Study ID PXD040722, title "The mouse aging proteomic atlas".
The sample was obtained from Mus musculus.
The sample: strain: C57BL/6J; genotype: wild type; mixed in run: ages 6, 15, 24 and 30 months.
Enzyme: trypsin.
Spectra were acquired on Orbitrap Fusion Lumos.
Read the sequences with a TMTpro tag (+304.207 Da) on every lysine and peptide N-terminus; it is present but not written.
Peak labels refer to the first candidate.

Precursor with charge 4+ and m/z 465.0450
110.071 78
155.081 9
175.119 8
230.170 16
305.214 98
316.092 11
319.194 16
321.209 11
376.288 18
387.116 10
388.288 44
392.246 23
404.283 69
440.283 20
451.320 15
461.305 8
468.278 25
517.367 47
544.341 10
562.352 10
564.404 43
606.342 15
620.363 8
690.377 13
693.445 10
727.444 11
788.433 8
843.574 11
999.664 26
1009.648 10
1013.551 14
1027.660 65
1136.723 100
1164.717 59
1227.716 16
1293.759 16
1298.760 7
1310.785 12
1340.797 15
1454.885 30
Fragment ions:
y2 564.404
y3 693.445
y8 1227.716
y9 1340.797
y10^2+ 727.444
b1 404.283
b2 517.367
b5 843.574
b7 1027.660
b8 1164.717
b9 1293.759
b7-18 1009.648
a1 376.288
a7 999.664
a8 1136.723
int. EK-18 544.341
int. EK 562.352
imm H 110.071
intact tag 305.214
Assignment: VLLGRPSHEKL
Conf.: 99%
Not ruled out: none in contention
Mods: only the fixed ones | Formula: C72[13C]14H147N19[15N]4O21 | Calculated mass: 1856.1493 Da | Mass error: +0.9 ppm | Explained intensity: 69% | Bonds covered: 7 of 10 | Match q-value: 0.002 | Source protein: Iodotyrosine deiodinase 1 (Iyd, Q9DCX8) | Neutral mass: 1856.151 Da